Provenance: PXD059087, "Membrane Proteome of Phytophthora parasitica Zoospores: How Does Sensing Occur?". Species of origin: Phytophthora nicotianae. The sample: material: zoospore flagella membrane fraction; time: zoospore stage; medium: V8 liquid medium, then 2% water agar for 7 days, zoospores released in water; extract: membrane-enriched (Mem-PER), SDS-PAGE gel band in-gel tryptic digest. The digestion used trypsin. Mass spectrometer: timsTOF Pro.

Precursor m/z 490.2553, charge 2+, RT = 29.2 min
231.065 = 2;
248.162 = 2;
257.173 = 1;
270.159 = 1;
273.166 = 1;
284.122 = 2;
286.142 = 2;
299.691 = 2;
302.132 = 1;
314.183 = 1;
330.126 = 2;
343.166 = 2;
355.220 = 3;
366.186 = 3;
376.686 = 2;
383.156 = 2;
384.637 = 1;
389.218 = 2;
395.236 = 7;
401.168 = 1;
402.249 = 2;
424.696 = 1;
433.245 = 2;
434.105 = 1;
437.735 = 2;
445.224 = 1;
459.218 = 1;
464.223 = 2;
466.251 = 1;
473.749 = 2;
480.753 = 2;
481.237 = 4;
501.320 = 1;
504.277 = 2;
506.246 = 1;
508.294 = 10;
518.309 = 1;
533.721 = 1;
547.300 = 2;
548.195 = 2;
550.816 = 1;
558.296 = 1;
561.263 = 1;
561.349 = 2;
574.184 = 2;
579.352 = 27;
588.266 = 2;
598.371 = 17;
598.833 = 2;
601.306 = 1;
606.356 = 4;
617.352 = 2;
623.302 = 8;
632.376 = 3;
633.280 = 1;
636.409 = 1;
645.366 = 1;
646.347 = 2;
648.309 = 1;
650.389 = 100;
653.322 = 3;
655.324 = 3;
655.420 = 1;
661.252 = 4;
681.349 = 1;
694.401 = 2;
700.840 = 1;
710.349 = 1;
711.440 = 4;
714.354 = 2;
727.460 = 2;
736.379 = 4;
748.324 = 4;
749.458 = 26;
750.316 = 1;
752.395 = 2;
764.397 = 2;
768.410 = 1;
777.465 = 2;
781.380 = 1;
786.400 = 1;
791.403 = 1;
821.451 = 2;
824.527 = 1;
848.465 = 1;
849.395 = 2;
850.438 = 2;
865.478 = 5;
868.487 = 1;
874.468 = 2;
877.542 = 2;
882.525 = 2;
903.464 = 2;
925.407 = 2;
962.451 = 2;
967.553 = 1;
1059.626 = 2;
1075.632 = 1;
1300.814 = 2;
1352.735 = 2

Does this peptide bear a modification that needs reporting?
No, there is none to report.

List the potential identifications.
DDVAALFTK - highly likely

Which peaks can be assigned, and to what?
y6 = 650.389; y5 = 579.352; y7 = 749.458; y6-H2O = 632.376; y2 = 248.162; b2 = 231.065; DVA internal = 286.142; ALFT internal = 433.245; b3 = 330.126; b4-H2O = 383.156; b7-H2O = 714.354; b4 = 401.168; a3 = 302.132